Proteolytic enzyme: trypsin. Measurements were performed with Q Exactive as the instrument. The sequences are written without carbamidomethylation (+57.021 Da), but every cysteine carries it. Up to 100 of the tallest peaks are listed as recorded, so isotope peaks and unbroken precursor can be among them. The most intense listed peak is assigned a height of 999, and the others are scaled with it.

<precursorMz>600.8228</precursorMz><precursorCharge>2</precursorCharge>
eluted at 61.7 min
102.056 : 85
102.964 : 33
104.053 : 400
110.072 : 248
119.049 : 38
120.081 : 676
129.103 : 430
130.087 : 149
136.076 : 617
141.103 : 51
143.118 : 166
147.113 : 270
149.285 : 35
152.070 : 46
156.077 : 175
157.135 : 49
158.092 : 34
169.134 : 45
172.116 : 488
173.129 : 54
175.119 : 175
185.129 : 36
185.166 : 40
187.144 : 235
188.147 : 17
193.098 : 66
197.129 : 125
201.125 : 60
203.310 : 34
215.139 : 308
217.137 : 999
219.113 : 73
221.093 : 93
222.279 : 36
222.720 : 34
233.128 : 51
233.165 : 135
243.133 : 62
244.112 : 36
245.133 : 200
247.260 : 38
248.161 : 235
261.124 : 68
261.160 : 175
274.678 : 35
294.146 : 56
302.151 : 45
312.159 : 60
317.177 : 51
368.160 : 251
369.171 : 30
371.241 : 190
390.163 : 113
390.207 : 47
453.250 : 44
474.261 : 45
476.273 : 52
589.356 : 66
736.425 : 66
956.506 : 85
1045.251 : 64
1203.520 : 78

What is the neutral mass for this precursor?
1199.631 Da, obtained as 2 × (m/z − 1.00728).

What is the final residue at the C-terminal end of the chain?
Lysine (K)

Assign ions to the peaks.
y1 at 147.113; y2 at 248.161; y4 at 476.273; y5 at 589.356; y6 at 736.425; y8 at 956.506; b2 at 245.133; b3 at 302.151; y1-H2O at 129.103; y1-NH3 at 130.087; a2 at 217.137; internal VT-CO at 173.129; internal GY-CO at 193.098; internal VT at 201.125; internal LE-CO at 215.139; internal GY at 221.093; internal FL-CO at 233.165; internal LE at 243.133; internal FL at 261.160; internal GYF at 368.160; imm E at 102.056; imm M at 104.053; imm F at 120.081; imm Y at 136.076

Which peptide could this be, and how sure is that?
MLGYFLEVTK
Match confidence: 0.99

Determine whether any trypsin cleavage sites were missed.
No.

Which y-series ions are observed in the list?
y1, y2, y4, y5, y6 and y8.

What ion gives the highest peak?
That's a2 at m/z 217.137, in other words the first 2 residues (ML), charge 1+, minus CO.

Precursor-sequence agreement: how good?
Since the calculated m/z is 600.8203, the error works out to +4.2 ppm.